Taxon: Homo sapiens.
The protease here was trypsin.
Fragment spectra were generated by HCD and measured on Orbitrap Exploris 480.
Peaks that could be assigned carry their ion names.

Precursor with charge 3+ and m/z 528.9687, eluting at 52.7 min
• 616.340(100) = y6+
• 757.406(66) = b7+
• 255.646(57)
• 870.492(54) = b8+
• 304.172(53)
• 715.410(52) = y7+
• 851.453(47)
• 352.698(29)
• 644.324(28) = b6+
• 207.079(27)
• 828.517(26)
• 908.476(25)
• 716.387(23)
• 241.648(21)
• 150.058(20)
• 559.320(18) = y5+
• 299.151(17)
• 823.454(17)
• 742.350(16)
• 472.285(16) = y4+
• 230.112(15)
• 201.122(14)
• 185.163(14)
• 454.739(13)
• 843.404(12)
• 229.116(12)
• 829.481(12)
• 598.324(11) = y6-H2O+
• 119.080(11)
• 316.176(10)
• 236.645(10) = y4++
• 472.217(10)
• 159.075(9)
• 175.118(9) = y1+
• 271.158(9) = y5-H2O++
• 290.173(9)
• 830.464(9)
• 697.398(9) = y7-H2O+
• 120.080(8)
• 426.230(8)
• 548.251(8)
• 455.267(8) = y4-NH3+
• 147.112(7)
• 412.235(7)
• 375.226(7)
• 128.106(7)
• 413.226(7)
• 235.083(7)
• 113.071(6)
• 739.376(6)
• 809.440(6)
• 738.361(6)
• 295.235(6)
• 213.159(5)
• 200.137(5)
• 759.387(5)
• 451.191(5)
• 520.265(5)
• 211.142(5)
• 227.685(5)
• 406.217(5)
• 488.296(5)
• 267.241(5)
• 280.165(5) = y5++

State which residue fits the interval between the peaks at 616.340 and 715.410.
The peaks are 99.070 apart, matching valine (V) with residue mass 99.068.

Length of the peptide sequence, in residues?
15 residues.

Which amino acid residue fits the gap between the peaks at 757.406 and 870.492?
For a gap of 113.086, the match is leucine or isoleucine (L/I), with residue mass 113.084.

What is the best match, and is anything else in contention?
KGEISELLVGSPSIR (firm)

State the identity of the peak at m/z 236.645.
You are looking at y4++ at m/z 236.645, which corresponds to the last 4 residues (PSIR), charge 2+.